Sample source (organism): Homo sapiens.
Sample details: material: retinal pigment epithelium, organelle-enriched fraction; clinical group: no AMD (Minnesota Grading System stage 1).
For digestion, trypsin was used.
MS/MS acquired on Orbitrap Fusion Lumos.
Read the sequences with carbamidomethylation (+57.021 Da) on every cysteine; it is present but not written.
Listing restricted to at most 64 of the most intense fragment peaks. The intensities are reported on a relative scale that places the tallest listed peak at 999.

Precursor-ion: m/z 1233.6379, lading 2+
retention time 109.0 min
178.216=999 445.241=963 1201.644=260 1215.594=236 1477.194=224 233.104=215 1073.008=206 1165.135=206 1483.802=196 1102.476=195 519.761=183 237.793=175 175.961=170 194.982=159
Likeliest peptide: KKLDSLGLCSVSCALEFIPNSK
Estimated probability: 60%
Peak labels:
mz,ion
445.241,y4
1201.644,b11